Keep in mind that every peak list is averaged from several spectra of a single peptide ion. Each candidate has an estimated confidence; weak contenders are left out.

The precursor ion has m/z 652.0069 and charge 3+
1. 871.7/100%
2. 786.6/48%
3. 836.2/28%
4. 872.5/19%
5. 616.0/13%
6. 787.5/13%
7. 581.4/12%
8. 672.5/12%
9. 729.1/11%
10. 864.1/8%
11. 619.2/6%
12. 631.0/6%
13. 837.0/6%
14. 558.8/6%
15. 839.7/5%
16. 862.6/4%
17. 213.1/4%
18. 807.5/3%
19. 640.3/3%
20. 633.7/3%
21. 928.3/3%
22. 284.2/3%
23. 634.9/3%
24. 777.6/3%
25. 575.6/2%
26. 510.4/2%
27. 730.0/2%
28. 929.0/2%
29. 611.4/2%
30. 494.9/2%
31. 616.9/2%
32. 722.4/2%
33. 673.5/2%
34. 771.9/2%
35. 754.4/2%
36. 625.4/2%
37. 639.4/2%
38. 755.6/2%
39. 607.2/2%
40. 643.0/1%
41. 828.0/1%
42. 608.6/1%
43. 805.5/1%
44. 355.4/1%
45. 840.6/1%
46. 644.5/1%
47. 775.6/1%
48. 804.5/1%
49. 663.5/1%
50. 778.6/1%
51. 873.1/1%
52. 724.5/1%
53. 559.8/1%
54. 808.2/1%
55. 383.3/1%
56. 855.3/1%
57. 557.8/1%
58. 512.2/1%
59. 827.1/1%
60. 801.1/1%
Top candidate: VLAVDLLNPSHESEM[Oxidation]RK, firm, 99%
PTMs: oxidation on M15; Monoisotopic mass: 1952.9990 Da; Explained intensity: 68%; Bond coverage: 9 of 16; Source protein: Small ribosomal subunit protein eS27 (rps27, O74330); Residues: 2-18; Species: Schizosaccharomyces pombe; Order taken from the database: S10-K17
Fragment assignments: y_8++ 510.4; y_9++ 558.8; y_10++ 616.0; y_11++ 672.5; y_12++ 729.1; y_13++ 786.6; y_14++ 836.2; y_15++ 871.7; y_15+++ 581.4; y_16++ 928.3; y_16+++ 619.2; b_2 213.1; b_3 284.2; b_6 611.4; y_15-H2O++ 862.6

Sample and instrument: The sample originates from Schizosaccharomyces pombe. The method of fragmentation was CID. MS2 resolution: low (0.5 m/z tolerance).